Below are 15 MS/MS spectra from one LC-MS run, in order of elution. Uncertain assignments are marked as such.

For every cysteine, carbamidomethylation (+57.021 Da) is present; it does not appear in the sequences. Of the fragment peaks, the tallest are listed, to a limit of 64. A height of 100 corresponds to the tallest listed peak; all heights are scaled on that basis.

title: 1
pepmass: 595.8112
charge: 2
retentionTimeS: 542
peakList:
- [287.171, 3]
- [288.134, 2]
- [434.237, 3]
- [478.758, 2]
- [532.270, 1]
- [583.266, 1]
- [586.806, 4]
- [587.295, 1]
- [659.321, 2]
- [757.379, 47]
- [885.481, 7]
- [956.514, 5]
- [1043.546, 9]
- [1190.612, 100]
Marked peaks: {"532.270": "y4", "757.379": "y6 +PQ", "885.481": "y7 +K", "956.514": "y8 +A", "478.758": "y8++", "1043.546": "y9 +S", "434.237": "b4", "288.134": "b3-H2O", "586.806": "precursor-H2O++", "587.295": "precursor-NH3++", "1190.612": "precursor", "287.171": "int(SAK)", "583.266": "int(PQEVE)"}
Proposed sequence: FSAKPQEVER (confidence 99%)
Precursor neutral mass: 1189.608 Da

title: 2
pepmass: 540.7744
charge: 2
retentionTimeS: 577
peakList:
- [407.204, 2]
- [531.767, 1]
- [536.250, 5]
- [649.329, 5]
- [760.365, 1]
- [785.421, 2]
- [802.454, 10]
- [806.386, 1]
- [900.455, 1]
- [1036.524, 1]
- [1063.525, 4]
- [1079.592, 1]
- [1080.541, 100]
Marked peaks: {"802.454": "y6", "785.421": "y6-NH3", "900.455": "y7-NH3", "531.767": "precursor-H2O++", "1080.541": "precursor"}
Proposed sequence: YDTEQLRR (confidence 60%)
Precursor neutral mass: 1079.534 Da

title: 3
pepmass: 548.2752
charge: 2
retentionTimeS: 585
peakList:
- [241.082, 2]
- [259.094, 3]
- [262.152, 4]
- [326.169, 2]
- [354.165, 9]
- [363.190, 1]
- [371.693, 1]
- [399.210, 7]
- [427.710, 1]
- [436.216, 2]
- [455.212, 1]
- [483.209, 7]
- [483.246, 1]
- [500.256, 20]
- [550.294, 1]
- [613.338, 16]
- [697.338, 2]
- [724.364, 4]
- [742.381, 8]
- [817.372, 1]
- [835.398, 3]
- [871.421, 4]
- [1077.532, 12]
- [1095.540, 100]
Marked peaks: -
Proposed sequence: no confident match
Precursor neutral mass: 1094.536 Da

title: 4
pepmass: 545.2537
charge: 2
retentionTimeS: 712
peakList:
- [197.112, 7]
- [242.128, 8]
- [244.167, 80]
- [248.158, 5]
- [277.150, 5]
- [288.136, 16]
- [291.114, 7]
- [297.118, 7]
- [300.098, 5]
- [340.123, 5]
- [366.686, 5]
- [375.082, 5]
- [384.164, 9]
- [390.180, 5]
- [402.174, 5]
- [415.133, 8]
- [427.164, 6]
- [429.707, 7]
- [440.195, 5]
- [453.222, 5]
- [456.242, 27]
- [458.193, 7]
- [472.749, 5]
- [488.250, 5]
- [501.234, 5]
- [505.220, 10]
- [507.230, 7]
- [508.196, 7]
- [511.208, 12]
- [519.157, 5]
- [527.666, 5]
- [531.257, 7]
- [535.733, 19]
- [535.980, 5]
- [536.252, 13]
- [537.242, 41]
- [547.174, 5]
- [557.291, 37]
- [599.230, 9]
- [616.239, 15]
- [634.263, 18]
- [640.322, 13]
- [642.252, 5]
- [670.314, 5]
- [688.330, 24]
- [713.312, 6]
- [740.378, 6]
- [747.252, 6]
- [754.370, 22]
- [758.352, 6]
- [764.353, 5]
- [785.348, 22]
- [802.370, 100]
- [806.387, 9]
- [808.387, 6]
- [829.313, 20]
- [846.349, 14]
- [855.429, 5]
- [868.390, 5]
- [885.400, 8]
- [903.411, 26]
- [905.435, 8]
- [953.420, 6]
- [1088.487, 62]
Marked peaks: {"244.167": "y2 +PK", "456.242": "y4 +PD", "557.291": "y5 +T", "688.330": "y6 +M", "802.370": "y7 +N", "903.411": "y8 +T", "288.136": "b2 +WT", "402.174": "b3 +N", "634.263": "b5 +MT", "846.349": "b7 +PD", "670.314": "y6-H2O", "785.348": "y7-NH3", "885.400": "y8-H2O", "384.164": "b3-H2O", "713.312": "b6-H2O", "829.313": "b7-NH3", "536.252": "precursor-H2O++"}
Proposed sequence: WTNMTPDPK (confidence 99%)
Precursor neutral mass: 1088.493 Da

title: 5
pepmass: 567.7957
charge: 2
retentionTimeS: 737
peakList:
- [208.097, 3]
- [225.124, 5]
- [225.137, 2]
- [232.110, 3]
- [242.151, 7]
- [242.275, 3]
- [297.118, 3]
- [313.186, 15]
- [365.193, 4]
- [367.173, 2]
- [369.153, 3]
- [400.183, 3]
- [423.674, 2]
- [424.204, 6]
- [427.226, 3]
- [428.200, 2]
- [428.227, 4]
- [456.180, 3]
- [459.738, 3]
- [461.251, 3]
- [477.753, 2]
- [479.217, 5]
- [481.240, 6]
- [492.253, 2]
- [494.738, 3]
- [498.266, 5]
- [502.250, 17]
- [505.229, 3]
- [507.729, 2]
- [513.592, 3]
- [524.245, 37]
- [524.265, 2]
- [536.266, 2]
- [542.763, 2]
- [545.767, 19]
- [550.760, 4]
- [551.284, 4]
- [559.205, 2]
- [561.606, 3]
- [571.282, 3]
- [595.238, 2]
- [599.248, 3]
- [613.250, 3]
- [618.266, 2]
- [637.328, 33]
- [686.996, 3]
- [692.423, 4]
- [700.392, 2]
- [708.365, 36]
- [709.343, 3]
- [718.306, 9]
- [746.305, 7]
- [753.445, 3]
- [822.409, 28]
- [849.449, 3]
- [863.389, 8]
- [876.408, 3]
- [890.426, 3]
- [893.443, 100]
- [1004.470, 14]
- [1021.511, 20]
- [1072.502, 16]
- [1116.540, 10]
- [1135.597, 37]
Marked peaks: {"524.245": "y4", "637.328": "y5 +L", "708.365": "y6 +A", "822.409": "y7 +N", "893.443": "y8 +A", "1021.511": "y9 +Q", "242.151": "b2 +IQ", "313.186": "b3 +A", "427.226": "b4 +N", "498.266": "b5 +A", "1004.470": "y9-NH3", "502.250": "y9-H2O++", "225.124": "b2-NH3", "481.240": "b5-NH3"}
Proposed sequence: IQANALYEGR (confidence 99%)
Precursor neutral mass: 1133.577 Da

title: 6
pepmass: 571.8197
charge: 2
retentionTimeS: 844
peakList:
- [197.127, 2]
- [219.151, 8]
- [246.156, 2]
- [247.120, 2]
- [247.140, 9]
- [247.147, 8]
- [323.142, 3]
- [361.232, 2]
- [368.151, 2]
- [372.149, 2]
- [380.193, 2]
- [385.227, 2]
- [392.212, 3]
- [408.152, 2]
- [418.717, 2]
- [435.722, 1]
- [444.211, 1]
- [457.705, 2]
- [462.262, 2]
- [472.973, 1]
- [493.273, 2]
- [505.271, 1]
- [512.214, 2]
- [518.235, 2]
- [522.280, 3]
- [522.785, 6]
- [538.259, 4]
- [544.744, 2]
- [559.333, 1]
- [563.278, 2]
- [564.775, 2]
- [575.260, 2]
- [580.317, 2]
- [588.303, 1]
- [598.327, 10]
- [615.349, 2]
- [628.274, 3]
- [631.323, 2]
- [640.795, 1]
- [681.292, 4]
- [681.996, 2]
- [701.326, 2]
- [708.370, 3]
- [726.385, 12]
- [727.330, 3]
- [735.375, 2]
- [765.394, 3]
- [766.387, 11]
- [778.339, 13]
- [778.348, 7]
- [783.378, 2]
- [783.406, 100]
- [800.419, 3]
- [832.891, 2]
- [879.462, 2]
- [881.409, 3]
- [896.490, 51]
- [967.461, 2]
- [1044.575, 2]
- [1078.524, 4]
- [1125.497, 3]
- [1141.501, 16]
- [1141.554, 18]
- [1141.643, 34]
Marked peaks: {"246.156": "y2 +AR", "598.327": "y6", "726.385": "y7 +Q", "783.406": "y8 +G", "392.212": "y8++", "896.490": "y9 +I", "522.280": "y10++ +F", "247.147": "b2 +VF", "766.387": "b8-H2O", "879.462": "b9-H2O", "219.151": "a2"}
Proposed sequence: VFIGQGQ(-nh3)AIAR (confidence 55%) / VFIGQ(-nh3)GQAIAR (confidence 10%)
Precursor neutral mass: 1141.625 Da

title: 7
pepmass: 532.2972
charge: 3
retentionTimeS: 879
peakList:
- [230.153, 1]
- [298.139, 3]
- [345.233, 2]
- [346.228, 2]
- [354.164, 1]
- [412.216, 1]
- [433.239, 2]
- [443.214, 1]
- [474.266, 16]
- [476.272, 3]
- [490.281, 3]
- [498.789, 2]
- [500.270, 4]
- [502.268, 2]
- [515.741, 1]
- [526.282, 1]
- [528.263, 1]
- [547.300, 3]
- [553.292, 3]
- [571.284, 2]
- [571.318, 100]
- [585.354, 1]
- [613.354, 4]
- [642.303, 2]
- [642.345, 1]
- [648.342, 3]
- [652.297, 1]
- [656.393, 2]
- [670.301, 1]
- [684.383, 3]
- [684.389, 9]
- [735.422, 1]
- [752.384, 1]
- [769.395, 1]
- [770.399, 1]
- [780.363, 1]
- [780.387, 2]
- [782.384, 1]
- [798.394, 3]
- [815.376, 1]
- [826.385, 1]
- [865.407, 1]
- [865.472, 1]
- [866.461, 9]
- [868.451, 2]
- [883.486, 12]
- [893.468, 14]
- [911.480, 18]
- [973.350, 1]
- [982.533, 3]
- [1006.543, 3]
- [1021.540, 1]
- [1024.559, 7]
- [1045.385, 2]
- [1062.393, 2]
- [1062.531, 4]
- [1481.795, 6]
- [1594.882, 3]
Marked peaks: {"474.266": "y4", "571.318": "y5 +P", "982.533": "y10", "1481.795": "y14", "500.270": "b4", "613.354": "b5 +I", "684.389": "b6 +A", "911.480": "b9 +ASS(-h2o)", "1024.559": "b10 +L", "412.216": "y8-NH3++", "893.468": "b9-H2O", "656.393": "a6", "883.486": "a9", "1594.882": "precursor", "298.139": "int(PEA)", "443.214": "int(EEIA)"}
Proposed sequence: IKEEIAASS(-h2o)LPEAVR (confidence 40%) / IKEEIAAS(-h2o)SLPEAVR (confidence 25%)
Precursor neutral mass: 1593.870 Da

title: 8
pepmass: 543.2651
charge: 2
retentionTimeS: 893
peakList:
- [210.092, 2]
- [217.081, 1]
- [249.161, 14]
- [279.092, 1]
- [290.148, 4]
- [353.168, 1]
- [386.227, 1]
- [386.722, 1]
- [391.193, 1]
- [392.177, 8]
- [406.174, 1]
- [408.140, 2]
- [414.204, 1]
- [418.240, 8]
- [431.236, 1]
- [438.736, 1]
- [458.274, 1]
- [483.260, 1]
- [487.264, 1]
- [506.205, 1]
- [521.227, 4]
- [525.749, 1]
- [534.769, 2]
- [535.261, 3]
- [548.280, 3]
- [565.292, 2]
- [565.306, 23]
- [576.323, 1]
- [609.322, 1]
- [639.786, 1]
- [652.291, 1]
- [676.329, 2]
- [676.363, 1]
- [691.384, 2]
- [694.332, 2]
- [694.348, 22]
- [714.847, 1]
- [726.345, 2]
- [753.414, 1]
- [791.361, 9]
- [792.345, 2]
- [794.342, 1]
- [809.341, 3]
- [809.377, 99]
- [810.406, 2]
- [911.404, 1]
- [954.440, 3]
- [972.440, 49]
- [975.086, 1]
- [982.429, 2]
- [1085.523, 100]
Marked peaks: {"290.148": "y2 +DR", "418.240": "y3 +K", "565.306": "y4 +F", "694.348": "y5 +E", "809.377": "y6 +D", "972.440": "y7 +Y", "392.177": "b3 +LYD", "521.227": "b4 +E", "911.404": "b7 +FKD", "548.280": "y4-NH3", "676.329": "y5-H2O", "791.361": "y6-H2O", "792.345": "y6-NH3", "954.440": "y7-H2O", "249.161": "a2", "1085.523": "precursor", "408.140": "int(YDE)"}
Proposed sequence: LYDEFKDR (confidence 99%)
Precursor neutral mass: 1084.516 Da

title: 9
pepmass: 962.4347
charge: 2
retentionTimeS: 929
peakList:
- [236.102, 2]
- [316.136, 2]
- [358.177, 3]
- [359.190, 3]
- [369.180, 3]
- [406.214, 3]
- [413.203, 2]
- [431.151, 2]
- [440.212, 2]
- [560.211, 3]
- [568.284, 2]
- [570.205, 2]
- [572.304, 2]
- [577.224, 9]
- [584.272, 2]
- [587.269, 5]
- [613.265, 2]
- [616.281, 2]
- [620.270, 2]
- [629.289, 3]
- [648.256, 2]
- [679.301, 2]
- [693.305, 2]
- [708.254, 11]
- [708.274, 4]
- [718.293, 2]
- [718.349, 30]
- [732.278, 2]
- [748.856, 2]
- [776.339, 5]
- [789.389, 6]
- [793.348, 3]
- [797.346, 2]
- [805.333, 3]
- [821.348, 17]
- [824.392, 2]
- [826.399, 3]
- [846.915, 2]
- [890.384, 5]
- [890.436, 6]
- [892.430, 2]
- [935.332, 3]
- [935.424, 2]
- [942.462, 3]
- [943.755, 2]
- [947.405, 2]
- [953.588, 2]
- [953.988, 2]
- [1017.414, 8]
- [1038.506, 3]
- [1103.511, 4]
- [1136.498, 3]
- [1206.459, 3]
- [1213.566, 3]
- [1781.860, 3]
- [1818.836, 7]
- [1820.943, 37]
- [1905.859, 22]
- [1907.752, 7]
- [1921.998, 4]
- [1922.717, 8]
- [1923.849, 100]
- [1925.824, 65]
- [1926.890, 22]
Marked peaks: {"406.214": "y3 +MQK", "935.424": "y10", "1103.511": "y12 +PA", "577.224": "b4", "821.348": "b6 +ML", "431.151": "b3-NH3", "793.348": "a6", "1923.849": "precursor"}
Proposed sequence: W(diox)QTEMLPAGGTDAGAMQK (confidence 35%)
Precursor neutral mass: 1922.855 Da

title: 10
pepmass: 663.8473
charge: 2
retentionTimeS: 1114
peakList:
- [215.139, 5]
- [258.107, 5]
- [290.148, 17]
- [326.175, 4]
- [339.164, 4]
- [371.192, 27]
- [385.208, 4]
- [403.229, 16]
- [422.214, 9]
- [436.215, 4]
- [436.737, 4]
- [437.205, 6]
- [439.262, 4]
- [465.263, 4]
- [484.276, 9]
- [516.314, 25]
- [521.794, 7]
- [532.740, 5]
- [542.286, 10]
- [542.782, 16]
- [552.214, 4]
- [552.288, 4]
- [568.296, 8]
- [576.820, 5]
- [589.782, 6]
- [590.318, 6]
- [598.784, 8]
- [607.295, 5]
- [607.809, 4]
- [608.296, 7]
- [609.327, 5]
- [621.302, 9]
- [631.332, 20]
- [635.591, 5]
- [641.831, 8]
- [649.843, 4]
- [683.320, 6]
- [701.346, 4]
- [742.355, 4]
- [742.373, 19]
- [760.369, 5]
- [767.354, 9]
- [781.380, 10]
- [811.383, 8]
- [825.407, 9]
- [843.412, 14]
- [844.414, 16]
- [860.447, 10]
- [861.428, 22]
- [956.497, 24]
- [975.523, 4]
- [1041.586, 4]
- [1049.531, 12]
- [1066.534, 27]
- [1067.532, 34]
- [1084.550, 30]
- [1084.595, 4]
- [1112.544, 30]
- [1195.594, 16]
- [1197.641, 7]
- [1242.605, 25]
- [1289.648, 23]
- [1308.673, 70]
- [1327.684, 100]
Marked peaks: {"290.148": "y2 +DR", "403.229": "y3 +L", "516.314": "y4 +L", "631.332": "y5 +D", "742.373": "y6 +E(-h2o)", "843.412": "y7 +T", "422.214": "y7++", "956.497": "y8 +L", "1084.550": "y9 +Q", "542.782": "y9++", "607.295": "y10++ +E", "371.192": "b3 +LEQ", "484.276": "b4 +L", "811.383": "b7 +TE(-h2o)D", "825.407": "y7-H2O", "1066.534": "y9-H2O", "1067.532": "y9-NH3", "1195.594": "y10-H2O", "598.784": "y10-NH3++", "568.296": "b5-NH3", "215.139": "a2", "258.107": "int(EQ)"}
Proposed sequence: LEQLTE(-h2o)DLLDR (confidence 50%) / LEQLT(-h2o)EDLLDR (confidence 35%)
Precursor neutral mass: 1325.680 Da

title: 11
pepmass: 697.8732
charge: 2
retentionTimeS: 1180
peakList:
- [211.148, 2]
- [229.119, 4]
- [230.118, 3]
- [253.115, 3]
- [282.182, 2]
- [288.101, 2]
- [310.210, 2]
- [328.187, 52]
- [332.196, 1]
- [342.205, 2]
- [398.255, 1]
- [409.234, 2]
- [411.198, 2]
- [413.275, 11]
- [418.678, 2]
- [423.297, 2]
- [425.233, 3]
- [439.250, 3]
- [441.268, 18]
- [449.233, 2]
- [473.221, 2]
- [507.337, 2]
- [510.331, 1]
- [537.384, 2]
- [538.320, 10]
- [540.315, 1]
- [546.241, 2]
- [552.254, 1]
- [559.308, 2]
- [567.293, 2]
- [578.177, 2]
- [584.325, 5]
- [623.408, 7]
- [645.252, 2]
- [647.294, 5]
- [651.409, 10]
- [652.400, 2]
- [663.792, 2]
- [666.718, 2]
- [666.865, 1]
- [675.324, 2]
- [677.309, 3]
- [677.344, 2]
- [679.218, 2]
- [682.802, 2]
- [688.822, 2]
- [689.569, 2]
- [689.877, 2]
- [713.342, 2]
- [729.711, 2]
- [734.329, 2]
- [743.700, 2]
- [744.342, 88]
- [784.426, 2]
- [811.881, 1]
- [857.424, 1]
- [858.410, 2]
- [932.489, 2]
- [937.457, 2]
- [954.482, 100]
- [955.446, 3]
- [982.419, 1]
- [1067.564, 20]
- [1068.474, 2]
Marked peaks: {"546.241": "y4", "647.294": "y5 +T", "744.342": "y6 +P", "857.424": "y7 +I", "954.482": "y8 +P", "1067.564": "y9 +L", "229.119": "b2 +LD", "328.187": "b3 +V", "441.268": "b4 +L", "538.320": "b5 +P", "651.409": "b6 +I", "937.457": "y8-NH3", "413.275": "a4", "510.331": "a5", "623.408": "a6", "310.210": "int(VLP)", "423.297": "int(VLPI)"}
Proposed sequence: LDVLPIPTNRPC (confidence 99%)
Precursor neutral mass: 1393.732 Da

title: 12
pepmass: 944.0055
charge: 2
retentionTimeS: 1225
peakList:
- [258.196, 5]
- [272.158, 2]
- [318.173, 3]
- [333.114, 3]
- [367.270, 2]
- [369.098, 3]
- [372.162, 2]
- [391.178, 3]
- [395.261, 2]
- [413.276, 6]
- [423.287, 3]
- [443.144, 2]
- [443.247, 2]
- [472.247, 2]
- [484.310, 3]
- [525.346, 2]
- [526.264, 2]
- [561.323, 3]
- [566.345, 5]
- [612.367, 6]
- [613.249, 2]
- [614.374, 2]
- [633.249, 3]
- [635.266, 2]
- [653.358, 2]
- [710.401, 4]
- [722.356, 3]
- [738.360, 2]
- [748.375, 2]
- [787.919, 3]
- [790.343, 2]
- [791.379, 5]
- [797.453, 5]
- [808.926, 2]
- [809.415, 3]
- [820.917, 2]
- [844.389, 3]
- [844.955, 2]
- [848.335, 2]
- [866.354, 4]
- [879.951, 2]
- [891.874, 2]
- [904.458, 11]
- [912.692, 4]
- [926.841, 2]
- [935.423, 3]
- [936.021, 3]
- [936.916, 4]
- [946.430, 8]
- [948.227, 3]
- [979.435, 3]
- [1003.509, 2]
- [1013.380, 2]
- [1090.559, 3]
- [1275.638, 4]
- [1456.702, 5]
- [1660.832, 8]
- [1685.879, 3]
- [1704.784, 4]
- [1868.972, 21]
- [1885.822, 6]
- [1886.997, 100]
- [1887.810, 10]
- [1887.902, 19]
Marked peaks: {"561.323": "y5", "791.379": "y7 +N(deam)D", "904.458": "y8 +I", "1090.559": "y10 +SV", "1275.638": "y12 +NA", "1660.832": "y16", "413.276": "b4", "484.310": "b5 +A", "612.367": "b6 +Q", "797.453": "b8 +NA", "395.261": "b4-H2O", "1886.997": "precursor"}
Proposed sequence: LISVAQNASVIN(deam)DLETAK (confidence 85%)
Precursor neutral mass: 1885.996 Da

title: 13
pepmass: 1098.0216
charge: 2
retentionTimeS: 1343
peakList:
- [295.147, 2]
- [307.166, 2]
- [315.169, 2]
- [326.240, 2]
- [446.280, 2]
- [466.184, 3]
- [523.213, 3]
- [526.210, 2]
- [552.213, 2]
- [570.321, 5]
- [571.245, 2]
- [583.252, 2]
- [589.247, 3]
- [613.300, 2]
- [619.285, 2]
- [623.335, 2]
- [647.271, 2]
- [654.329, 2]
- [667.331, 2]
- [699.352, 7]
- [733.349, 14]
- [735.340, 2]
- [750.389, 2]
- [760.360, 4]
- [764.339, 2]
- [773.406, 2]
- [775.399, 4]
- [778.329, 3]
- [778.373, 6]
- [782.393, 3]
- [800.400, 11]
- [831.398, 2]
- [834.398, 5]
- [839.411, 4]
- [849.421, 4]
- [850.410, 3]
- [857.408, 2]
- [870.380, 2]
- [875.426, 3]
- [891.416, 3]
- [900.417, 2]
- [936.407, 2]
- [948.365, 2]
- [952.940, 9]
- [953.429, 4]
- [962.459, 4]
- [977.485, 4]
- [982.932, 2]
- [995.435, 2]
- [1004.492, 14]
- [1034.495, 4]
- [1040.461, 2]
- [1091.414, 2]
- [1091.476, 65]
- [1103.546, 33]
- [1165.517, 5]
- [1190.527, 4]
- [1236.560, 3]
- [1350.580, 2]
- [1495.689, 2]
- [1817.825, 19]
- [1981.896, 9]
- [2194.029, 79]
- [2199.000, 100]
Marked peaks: {"466.184": "y3 +CMR", "523.213": "y4 +G", "733.349": "y6 +PL", "834.398": "y7 +T", "1091.476": "y9 +PC", "1190.527": "y10 +V", "1495.689": "y13 +TGF", "870.380": "y15++ +DE", "1981.896": "y17 +LE", "326.240": "b3 +LVL", "570.321": "b5 +ED", "699.352": "b6 +E", "800.400": "b7 +T", "857.408": "b8 +G", "1004.492": "b9 +F", "1103.546": "b10 +V", "982.932": "y17-NH3++", "782.393": "b7-H2O", "839.411": "b8-H2O", "2194.029": "precursor"}
Proposed sequence: LVLEDETGFVPCTPLGCMR as its M+1 isotope (confidence 99%)
Precursor neutral mass: 2194.029 Da (M+1 peak)

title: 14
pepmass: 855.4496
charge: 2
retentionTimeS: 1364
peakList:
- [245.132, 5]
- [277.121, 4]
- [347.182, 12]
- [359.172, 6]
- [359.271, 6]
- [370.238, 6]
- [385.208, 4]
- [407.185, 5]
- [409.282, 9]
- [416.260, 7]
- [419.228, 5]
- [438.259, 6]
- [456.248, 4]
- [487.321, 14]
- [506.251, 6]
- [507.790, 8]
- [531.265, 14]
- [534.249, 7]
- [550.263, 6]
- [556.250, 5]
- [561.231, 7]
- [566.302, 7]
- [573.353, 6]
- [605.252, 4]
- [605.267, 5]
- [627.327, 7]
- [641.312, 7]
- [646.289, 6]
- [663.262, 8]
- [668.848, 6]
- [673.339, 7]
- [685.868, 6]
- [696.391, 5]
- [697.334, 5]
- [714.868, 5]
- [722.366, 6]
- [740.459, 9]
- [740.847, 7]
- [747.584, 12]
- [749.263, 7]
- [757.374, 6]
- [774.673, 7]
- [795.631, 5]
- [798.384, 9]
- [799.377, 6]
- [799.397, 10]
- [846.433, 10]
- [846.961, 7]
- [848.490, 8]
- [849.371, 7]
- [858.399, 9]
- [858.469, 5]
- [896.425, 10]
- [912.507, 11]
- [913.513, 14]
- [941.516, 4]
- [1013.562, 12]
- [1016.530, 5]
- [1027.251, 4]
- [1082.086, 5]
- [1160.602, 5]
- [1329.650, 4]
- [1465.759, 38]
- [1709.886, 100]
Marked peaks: {"487.321": "y4", "740.459": "y7 +GPV", "912.507": "y9 +GN(deam)", "1013.562": "y10 +T", "1160.602": "y11 +F", "1465.759": "y14 +TGF", "245.132": "b2 +LM", "550.263": "b5 +TGF", "697.334": "b6 +F", "798.384": "b7 +T", "846.433": "precursor-H2O++", "1709.886": "precursor"}
Proposed sequence: LMTGFFTGN(deam)GPVVQIK (confidence 75%)
Precursor neutral mass: 1708.885 Da

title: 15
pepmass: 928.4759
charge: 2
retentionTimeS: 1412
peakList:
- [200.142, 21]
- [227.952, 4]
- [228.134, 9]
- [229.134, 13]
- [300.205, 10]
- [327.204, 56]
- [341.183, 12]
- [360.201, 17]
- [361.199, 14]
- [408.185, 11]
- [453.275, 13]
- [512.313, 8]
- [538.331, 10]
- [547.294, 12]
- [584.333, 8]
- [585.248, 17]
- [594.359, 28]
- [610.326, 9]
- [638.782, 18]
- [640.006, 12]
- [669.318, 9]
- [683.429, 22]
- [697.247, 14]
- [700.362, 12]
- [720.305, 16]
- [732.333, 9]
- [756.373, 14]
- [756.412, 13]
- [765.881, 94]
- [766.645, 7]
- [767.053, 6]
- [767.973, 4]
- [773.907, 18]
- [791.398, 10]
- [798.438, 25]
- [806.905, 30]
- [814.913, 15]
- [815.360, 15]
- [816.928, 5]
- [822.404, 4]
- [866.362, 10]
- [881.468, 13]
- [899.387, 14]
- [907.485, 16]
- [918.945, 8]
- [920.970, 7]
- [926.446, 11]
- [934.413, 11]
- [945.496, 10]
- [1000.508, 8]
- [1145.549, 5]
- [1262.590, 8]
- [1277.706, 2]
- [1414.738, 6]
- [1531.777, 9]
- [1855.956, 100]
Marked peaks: {"360.201": "y3 +QGR", "683.429": "y6 +PLL", "798.438": "y7 +D", "1000.508": "y9 +SD", "1262.590": "y11 +DF", "814.913": "y15++", "228.134": "b2 +NI", "327.204": "b3 +V", "594.359": "b6 +PGI", "756.373": "y14-H2O++", "926.446": "b9-NH3", "200.142": "a2", "1855.956": "precursor"}
Proposed sequence: NIVPGIDFSDDPLLQGR (confidence 80%)
Precursor neutral mass: 1854.937 Da

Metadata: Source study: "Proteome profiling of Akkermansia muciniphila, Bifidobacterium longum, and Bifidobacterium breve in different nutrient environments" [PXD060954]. Organism: Akkermansia muciniphila ATCC BAA-835. Sample details: strain: ATCC BAA-835; treatment: monoculture; medium: BHI base medium; material: cell pellet; time: 24 h. The peptides come from proteins digested with trypsin. The measurements were made on timsTOF Pro.